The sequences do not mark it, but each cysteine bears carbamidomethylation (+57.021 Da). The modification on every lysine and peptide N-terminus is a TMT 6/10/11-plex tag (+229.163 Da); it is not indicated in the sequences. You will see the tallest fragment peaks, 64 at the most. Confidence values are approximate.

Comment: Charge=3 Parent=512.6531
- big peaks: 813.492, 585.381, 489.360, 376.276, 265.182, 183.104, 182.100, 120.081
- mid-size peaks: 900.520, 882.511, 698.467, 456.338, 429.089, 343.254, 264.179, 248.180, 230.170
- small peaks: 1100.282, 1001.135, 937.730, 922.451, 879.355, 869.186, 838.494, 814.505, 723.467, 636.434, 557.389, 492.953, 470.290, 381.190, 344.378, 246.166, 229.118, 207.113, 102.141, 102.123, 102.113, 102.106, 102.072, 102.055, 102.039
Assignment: LLELDSFLK
Confidence: confident, 99%
Other contenders: none
Mods: only the fixed ones | Mass error: -0.1 ppm | Share of listed intensity explained: 55% | Neutral mass: 1534.937 Da | Stretches of unproven order: none
Identified fragments: 376.276 y(1), 120.081 Imm-F, 489.360 y(2), 585.381 b(3), 813.492 b(5), 456.338 b(2), 230.170 intact tag, 882.511 b(6)-H2O, 900.520 b(6), 698.467 b(4), 343.254 b(1), 636.434 y(3), 557.389 a(3), 102.055 Imm-E, 229.118 LD internal, 723.467 y(4), 838.494 y(5)

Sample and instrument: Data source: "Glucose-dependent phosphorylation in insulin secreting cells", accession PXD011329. The sample was prepared from Rattus norvegicus. Experimental condition: strain: INS-1E; material: cell lysate; medium: Krebs-Ringer bicarbonate HEPES buffer; multiplexed conditions: high glucose 16.7 mM and low glucose 2.5 mM at 5, 30 and 60 min. The digestion used trypsin. Mass spectrometer used: LTQ Orbitrap Elite.